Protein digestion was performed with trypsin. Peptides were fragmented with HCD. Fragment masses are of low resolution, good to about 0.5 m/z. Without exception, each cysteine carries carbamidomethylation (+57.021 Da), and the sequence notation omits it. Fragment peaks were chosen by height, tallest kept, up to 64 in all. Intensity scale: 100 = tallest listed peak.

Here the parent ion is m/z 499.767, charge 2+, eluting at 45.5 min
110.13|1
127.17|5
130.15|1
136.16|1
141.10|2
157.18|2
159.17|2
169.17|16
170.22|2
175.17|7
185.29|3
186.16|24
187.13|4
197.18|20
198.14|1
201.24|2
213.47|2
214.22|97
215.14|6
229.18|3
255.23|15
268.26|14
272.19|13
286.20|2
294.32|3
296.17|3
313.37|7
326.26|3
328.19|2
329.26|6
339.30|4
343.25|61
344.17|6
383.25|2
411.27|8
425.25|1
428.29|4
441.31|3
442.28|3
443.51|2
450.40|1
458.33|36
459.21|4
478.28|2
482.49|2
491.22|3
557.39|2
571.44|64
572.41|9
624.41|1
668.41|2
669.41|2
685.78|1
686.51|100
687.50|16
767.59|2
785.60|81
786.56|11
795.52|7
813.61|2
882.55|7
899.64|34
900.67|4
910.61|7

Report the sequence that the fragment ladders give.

The precursor m/z of 499.767 at charge 2+ translates to a neutral mass of 997.519 Da.

y series from the C-terminal end, starting value H2O + H+ (19.018):
y1 175.17: +156.15 = R
y2 272.19: +97.02 = P
y3 343.25: +71.06 = A
y4 458.33: +115.08 = D
y5 571.44: +113.11 = L/I
y6 686.51: +115.07 = D
y7 785.60: +99.09 = V
y8 899.64: +114.04 = N
Step from the final y ion to the whole peptide (MH+): 98.89 = V

The b ions, taken from the N-terminus, build up from a proton (1.007):
b2 214.22: +213.21 = possibly G + R, or N + V (order not shown)
b3 313.37: +99.15 = V
b4 428.29: +114.92 = D

The assignment is VNVDLDAPR, and calculation gives its mass as 997.519 Da. The steps do not tell L from I, so the letters chosen there are not shown by the ladders.

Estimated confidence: firm
Peak identities: 686.51 [y6] | 214.22 [b2] | 785.60 [y7] | 571.44 [y5] | 343.25 [y3] | 458.33 [y4] | 899.64 [y8] | 186.16 [a2] | 197.18 [b2-NH3] | 687.50 [y6 isotope] | 255.23 [y2-NH3] | 272.19 [y2] | 786.56 [y7 isotope] | 572.41 [y5 isotope] | 411.27 [b4-NH3] | 313.37 [b3] | 175.17 [y1] | 882.55 [y8-NH3] | 900.67 [y8 isotope] | 428.29 [b4] | 459.21 [y4 isotope] | 326.26 [y3-NH3] | 296.17 [b3-NH3] | 157.18 [y1-H2O] | 669.41 [y6-NH3] | 767.59 [y7-H2O]